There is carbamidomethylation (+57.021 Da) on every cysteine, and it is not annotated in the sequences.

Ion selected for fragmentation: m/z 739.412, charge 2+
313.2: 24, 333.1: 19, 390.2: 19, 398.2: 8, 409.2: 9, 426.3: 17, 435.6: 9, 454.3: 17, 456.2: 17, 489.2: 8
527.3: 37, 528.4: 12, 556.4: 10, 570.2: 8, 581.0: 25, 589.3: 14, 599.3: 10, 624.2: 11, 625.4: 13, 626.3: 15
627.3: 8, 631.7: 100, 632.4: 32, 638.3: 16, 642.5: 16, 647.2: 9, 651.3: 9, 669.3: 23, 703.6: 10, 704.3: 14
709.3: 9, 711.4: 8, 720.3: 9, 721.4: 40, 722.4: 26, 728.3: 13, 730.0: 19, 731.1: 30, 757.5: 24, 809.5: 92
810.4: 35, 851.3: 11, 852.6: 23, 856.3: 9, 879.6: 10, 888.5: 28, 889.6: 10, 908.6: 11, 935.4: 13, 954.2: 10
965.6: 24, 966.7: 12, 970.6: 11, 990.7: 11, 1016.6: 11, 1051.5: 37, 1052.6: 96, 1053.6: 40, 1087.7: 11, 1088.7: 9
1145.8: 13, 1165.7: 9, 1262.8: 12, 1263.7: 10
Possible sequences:
  IAQISGVPIHEWK	99%
PTMs: none; Calculated monoisotopic mass: 1476.8089 Da; Cleavages seen: 8 of 12; Protein match: L-lactate dehydrogenase (ldh, U1FA75); Residues: 190-202; Species: Cutibacterium granulosum; Neutral mass: 1476.809 Da; Cleavage: one end was not made by the enzyme
Peak labels: 313.2 is b3; 333.1 is y2; 426.3 is b4; 527.3 is y9^2; 599.3 is y4; 651.3 is b7-H2O; 669.3 is b7; 809.5 is y6; 810.4 is y6+i; 879.6 is b9; 908.6 is y7; 965.6 is y8; 966.7 is y8+i; 1016.6 is b10; 1052.6 is y9; 1053.6 is y9+i; 1145.8 is b11; 1165.7 is y10

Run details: In terms of species, the sample is from Cutibacterium granulosum DSM 20700. Protein digestion was performed with trypsin. Data were collected with CID fragmentation on Orbitrap Fusion Lumos. The fragment scans are low resolution (about ±0.5 m/z).